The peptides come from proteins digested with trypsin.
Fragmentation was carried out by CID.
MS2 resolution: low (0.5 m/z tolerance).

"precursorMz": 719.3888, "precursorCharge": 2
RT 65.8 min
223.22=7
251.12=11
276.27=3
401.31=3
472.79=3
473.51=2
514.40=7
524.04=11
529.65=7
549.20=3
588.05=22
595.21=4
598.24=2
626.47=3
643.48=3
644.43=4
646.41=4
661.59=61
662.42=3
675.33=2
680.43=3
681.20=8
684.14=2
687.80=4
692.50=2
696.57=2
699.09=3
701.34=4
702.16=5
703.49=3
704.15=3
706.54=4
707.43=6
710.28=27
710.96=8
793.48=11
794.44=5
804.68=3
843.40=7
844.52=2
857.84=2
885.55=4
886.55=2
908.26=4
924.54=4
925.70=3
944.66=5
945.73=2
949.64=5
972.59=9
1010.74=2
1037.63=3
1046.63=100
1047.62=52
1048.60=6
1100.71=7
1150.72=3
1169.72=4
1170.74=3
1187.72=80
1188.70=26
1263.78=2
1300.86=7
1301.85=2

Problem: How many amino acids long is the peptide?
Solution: It has 12 residues.

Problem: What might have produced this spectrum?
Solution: HISQEEAELLLR
Probability correct: 99%
Alternative assignments: nothing close

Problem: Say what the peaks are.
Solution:
| m/z | ion |
|---|---|
| 223.22 | a2 |
| 251.12 | b2 |
| 401.31 | y3 |
| 514.40 | y4 |
| 595.21 | b5 |
| 626.47 | y5-NH3 |
| 643.48 | y5 |
| 696.57 | y6-H2O |
| 707.43 | b6-NH3 |
| 710.28 | parent-H2O++ |
| 843.40 | y7 |
| 844.52 | y7 M+1 |
| 924.54 | b8 |
| 925.70 | b8 M+1 |
| 972.59 | y8 |
| 1037.63 | b9 |
| 1100.71 | y9 |
| 1150.72 | b10 |
| 1169.72 | y10-H2O |
| 1187.72 | y10 |
| 1188.70 | y10 M+1 |
| 1263.78 | b11 |
| 1300.86 | y11 |
| 1301.85 | y11 M+1 |

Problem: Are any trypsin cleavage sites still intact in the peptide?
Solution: The peptide contains none.

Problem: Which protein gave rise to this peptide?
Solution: assimilatory sulfite reductase (NADPH) (NWMN_2518, A0A0H3KFA9), residues 602 to 613.